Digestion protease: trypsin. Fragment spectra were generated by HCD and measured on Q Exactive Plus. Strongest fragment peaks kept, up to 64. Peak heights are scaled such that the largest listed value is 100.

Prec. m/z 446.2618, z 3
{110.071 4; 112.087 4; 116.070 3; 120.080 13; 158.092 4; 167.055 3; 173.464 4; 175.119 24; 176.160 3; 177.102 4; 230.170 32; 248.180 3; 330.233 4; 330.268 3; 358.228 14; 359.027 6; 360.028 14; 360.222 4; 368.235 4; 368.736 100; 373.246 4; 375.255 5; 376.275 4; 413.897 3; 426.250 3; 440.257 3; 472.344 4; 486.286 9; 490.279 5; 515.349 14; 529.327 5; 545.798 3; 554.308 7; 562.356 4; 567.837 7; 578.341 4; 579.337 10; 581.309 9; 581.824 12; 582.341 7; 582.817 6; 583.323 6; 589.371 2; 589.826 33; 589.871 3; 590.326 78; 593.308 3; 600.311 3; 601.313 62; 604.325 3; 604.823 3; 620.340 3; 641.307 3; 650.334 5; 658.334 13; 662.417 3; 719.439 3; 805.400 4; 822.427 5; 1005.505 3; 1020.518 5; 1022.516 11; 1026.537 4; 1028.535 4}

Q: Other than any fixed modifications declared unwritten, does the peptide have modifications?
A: Yep: a TMT 6/10/11-plex tag on the N-terminus and a TMT 6/10/11-plex tag on K6.

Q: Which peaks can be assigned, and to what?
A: 368.736 is y(4)²⁺, 601.313 is b(3), 230.170 is tag ion, 175.119 is y(1), 515.349 is y(2)-NH3, 358.228 is b(1), 120.080 is immonium F, 658.334 is b(4), 486.286 is b(2), 490.279 is y(6)²⁺, 330.233 is a(1), 158.092 is y(1)-NH3, 360.222 is y(4)-NH3²⁺, 112.087 is immonium R-NH3, 562.356 is int GFK[TMT6plex], 805.400 is b(5), 662.417 is y(3)-NH3, 641.307 is b(4)-NH3, 440.257 is prec-H2O³⁺, 719.439 is y(4)-NH3, 426.250 is y(5)²⁺

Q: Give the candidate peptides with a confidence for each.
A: [TMT6plex]-QQDGFK[TMT6plex]R
Certainty: confident, 99%
Lower-ranked matches: none found

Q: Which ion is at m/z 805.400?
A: The peak at m/z 805.400 is the ion b(5), which here means the first 5 residues (QQDGF), charge 1+.

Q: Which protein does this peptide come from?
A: ABM domain-containing protein (CTHT_0059840, G0SEV5, Chaetomium thermophilum), residues 28 to 34.

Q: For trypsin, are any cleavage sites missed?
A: Total missed: 1 (after K6).